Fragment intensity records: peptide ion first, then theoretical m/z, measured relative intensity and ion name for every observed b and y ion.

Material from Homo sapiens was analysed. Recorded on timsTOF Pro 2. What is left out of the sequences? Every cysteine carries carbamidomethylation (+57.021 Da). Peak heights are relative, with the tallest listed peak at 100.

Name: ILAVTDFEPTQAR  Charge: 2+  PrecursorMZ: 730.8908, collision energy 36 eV
227.18 55 b2
298.21 100 b3
374.21 24 y3
397.28 25 b4
475.26 19 y4
498.33 23 b5
572.32 44 y5
613.36 23 b6
701.36 38 y6
760.42 14 b7
848.43 34 y7
889.47 5 b8
963.45 66 y8
1064.50 42 y9
1163.57 16 y10
1234.61 41 y11
1347.69 5 y12

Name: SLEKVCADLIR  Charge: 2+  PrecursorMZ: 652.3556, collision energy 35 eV
201.12 23 b2
288.20 5 y2
330.17 16 b3
401.29 68 y3
458.26 12 b4
516.31 45 y4
557.33 25 b5
587.35 27 y5
747.38 100 y6
788.40 6 b7
846.45 34 y7
903.42 6 b8
974.55 26 y8
1103.59 33 y9

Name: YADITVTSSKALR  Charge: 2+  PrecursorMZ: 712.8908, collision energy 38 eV
235.11 50 b2
350.13 88 b3
359.24 35 y3
463.22 38 b4
487.34 46 y4
564.27 14 b5
661.40 46 y6
762.45 97 y7
861.52 100 y8
962.56 38 y9
1075.65 72 y10
1137.58 31 b11
1190.67 14 y11

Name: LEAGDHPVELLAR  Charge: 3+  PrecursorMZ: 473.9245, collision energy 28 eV
243.13 35 b2
314.17 22 b3
472.32 56 y4
589.32 42 y11^2
601.37 28 y5
653.84 32 y12^2
700.44 18 y6
797.49 100 y7
819.40 51 b8

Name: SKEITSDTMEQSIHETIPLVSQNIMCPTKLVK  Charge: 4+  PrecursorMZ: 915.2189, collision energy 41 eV
216.13 11 b2
345.18 13 b3
423.25 58 y7^2
458.26 22 b4
488.77 100 y8^2
545.31 36 y9^2
559.31 26 b5
602.33 58 y10^2
646.34 37 b6
666.36 23 y11^2
669.30 58 b12^2
685.46 39 y6
761.37 60 b7
845.49 32 y7
858.89 84 b15^2
864.48 11 y15^2
909.41 23 b16^2
965.96 92 b17^2
976.53 30 y8
1014.48 58 b18^2
1036.07 43 y18^2
1071.03 23 b19^2
1089.62 24 y9
1120.56 26 b20^2
1161.14 76 y20^2
1164.08 50 b21^2
1203.66 53 y10
1204.66 46 y21^2
1228.10 55 b22^2
1268.68 39 y22^2
1285.13 38 b23^2
1333.21 66 y23^2
1407.19 11 b25^2
1418.75 51 y12
1506.76 26 y26^2

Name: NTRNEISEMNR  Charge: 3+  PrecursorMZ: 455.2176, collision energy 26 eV
216.10 7 b2
289.16 11 y2
308.15 15 b5^2
372.20 3 b3
375.18 15 y6^2
420.20 41 y3
486.24 8 b4
496.73 3 y8^2
538.25 3 b9^2
549.24 15 y4
574.78 8 y9^2
615.28 100 b5
625.30 15 y10^2
636.28 86 y5
728.37 11 b6
749.36 11 y6
815.40 10 b7
992.45 8 y8
1075.48 10 b9

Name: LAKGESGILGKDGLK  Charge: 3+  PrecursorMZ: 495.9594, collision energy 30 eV
260.20 65 y2
313.22 24 b3
317.22 37 y3
322.17 71 b7^2
365.73 61 y7^2
370.24 26 b4
432.25 26 y4
450.78 82 y9^2
494.30 44 y10^2
560.34 14 y5
585.33 11 b12^2
586.32 57 b6
587.33 97 y12^2
617.36 100 y6
643.34 53 b7
651.37 68 y13^2
730.45 38 y7
756.43 47 b8
900.55 24 y9
987.58 52 y10
1116.63 12 y11
1173.65 28 y12

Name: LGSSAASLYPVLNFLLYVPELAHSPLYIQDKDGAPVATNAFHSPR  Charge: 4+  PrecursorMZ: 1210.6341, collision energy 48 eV
574.28 26 b7
687.37 22 b8
850.43 24 b9
1000.50 48 y9
1196.62 65 y11
1417.71 85 y26^2
1466.24 54 y27^2
1515.78 78 y28^2
1597.31 100 y29^2
1653.85 89 y30^2

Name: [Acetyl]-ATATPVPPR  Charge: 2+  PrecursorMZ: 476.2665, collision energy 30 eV
215.10 27 b2
272.17 13 y2
286.14 19 b3
369.22 100 y3
387.19 28 b4
468.29 48 y4
565.35 100 y5
666.39 54 y6
737.43 35 y7

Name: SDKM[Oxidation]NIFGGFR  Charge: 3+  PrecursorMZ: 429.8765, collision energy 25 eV
331.16 49 b3
436.23 94 y4
478.20 25 b4
583.30 100 y5
592.24 27 b5
696.38 16 y6
705.32 55 b6

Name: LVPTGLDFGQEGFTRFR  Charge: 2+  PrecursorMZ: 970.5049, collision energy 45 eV
696.39 23 b7
783.43 23 y6
843.46 74 b8
912.47 56 y7
1244.62 26 y10
1359.64 100 y11

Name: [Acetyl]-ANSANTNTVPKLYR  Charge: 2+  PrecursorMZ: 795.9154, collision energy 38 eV
228.10 31 b2
315.13 25 b3
338.18 27 y2
386.17 51 b4
451.27 28 y3
500.21 24 b5
579.36 23 y4
601.26 11 b6
676.41 100 y5
775.48 35 y6
816.35 22 b8
876.53 39 y7
990.57 63 y8
1091.62 33 y9
1205.66 26 y10
1276.70 29 y11
1363.73 21 y12

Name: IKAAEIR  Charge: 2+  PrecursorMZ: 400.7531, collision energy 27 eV
384.26 3 b4
417.25 12 y3
488.28 17 y4
513.30 6 b5
559.32 100 y5
687.41 8 y6